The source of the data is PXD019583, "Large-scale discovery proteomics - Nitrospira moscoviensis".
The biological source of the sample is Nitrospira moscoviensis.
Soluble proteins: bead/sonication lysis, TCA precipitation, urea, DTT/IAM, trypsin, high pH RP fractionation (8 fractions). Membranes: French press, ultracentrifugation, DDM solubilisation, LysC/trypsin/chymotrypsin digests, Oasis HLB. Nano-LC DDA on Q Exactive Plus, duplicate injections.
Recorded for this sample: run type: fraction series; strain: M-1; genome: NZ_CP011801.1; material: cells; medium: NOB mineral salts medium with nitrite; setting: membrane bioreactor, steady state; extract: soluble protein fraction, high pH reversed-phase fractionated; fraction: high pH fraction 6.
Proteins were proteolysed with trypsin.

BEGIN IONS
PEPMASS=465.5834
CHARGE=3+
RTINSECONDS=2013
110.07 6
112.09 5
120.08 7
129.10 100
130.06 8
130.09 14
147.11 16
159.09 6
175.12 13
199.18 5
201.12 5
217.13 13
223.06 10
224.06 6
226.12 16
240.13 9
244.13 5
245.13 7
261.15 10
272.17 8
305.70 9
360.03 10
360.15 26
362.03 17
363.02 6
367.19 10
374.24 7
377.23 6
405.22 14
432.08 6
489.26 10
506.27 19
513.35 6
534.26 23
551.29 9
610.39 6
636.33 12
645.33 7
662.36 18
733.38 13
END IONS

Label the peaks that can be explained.
147.11: y1 +K, 261.15: y2 +N, 374.24: y3 +L, 489.26: y4 +D, 636.33: y5 +F, 733.38: y6 +P, 367.19: y6(2+), 405.22: b3 +RTF, 534.26: b4 +E, 662.36: b5 +K, 129.10: y1-18, 130.09: y1-17, 244.13: y2-17, 645.33: b5-17, 377.23: a3, 506.27: a4, 360.15: internal PFD, 112.09: R-17 immonium, 120.08: F immonium

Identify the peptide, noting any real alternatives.
RTFEKPFDLNK, probability 99%

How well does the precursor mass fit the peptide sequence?
The computed m/z is 465.5857; the error is therefore -5.0 ppm.

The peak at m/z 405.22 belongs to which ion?
At m/z 405.22: b3, corresponding to the first 3 residues (RTF), charge 1+.

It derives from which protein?
Response regulator, CheY like (NITMOv2_2436, A0A0K2GDA1), residues 99 to 109.